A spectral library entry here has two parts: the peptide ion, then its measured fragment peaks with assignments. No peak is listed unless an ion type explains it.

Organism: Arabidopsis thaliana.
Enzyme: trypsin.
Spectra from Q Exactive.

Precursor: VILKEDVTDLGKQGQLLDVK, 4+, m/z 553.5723
361.208 250 y(3)
474.288 315 y(4)
514.807 206 y(9)²⁺
534.806 134 y(10)-NH3²⁺
543.320 709 y(10)²⁺
549.305 230 p-NH3⁴⁺
587.382 194 y(5)
599.861 743 y(11)²⁺
629.347 272 y(17)³⁺
657.372 779 y(12)²⁺
698.413 999 b(6)
772.450 737 y(7)
797.475 429 b(7)
814.945 260 y(15)²⁺
879.464 836 y(16)²⁺
883.490 380 y(8)-NH3
900.519 698 y(8)
943.524 216 y(17)²⁺
1013.559 309 b(9)
1085.629 515 y(10)
Posterior probability: 0.99

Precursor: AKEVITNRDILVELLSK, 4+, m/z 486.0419
329.178 150 b(3)
428.247 188 b(4)
460.317 419 y(4)
514.280 999 b(9)²⁺
541.337 89 b(5)
570.826 993 b(10)²⁺
589.357 640 y(5)
618.354 106 b(11)-H2O²⁺
627.361 482 b(11)²⁺
641.382 36 y(11)-H2O²⁺
676.901 106 b(12)²⁺
688.428 481 y(6)
700.913 124 y(12)²⁺
741.419 96 b(13)²⁺
784.476 47 y(7)-NH3
897.553 47 y(8)-NH3
912.518 85 b(8)
1027.553 266 b(9)
1140.636 318 b(10)
1253.715 136 b(11)
Posterior probability: 0.99